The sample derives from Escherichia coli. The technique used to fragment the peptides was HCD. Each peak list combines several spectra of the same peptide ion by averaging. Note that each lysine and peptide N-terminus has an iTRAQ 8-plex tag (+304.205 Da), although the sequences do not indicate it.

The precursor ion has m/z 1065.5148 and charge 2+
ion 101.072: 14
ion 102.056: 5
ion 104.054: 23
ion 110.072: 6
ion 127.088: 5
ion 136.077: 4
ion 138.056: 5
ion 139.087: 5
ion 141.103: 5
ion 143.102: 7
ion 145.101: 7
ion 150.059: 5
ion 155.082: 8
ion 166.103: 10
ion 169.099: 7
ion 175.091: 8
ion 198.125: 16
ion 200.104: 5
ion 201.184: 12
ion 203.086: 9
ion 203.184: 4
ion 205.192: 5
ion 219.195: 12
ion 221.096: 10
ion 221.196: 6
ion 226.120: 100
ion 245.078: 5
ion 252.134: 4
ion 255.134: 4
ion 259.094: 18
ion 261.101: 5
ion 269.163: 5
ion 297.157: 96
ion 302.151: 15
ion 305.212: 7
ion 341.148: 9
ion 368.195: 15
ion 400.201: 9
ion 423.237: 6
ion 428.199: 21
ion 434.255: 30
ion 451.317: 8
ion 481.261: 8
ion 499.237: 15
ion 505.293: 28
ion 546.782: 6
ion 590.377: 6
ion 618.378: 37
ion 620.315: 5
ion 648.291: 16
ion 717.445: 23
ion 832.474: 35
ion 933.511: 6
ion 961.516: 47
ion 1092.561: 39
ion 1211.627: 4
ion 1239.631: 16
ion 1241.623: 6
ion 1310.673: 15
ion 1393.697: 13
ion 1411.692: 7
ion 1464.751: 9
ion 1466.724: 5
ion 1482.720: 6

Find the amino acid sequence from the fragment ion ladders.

Charge 2+ and m/z 1065.5148 put the neutral mass of the precursor at 2129.015 Da.

y ions in order from the C-terminus, measured from water plus a proton (19.018):
y1 150.059: +131.041 = M
y2 221.096: +71.037 = A
y ion 648.291: +427.195 = a stretch of undetermined residues
Step from the last y ion to MH+: 1481.73 = a stretch of undetermined residues

b series (read from the N-terminus; start 1.007, a proton):
b1 434.255: +433.248 = E with the terminal +304.21
b2 505.293: +71.038 = A
b3 618.378: +113.085 = L/I
b4 717.445: +99.067 = V
b5 832.474: +115.029 = D
b6 961.516: +129.042 = E
b7 1092.561: +131.045 = M
b8 1239.631: +147.070 = F
b9 1310.673: +71.042 = A

Given the precursor mass, the b ion at 1310.673 and the y ion at 648.291 break bonds that are 172.07 apart: maybe A + T, or D + G; order not shown

Together the steps give EALVDEMFA<gap 172.07><gap 427.195>AM, with each open stretch written as its mass. L = Leu or Ile.

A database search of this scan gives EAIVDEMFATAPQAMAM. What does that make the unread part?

TA accounts for the 172.07 gap (calc. 172.085).
PQAM accounts for the 427.195 gap (calc. 427.189).
Its calculated mass is 2129.015 Da, and the precursor gives 2129.015.

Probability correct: 99%
Marked peaks:
101.072 → imm Q
102.056 → imm E
104.054 → imm M
150.059 → y1
203.086 → y2-H2O
221.096 → y2
297.157 → internal APQ
305.212 → whole tag
368.195 → internal APQA
428.199 → internal PQAM
434.255 → b1
499.237 → internal PQAMA
505.293 → b2
590.377 → a3
618.378 → b3
648.291 → y6
717.445 → b4
832.474 → b5
933.511 → a6
961.516 → b6
1092.561 → b7
1211.627 → a8
1239.631 → b8
1310.673 → b9
1393.697 → b10-H2O
1411.692 → b10
1464.751 → b11-H2O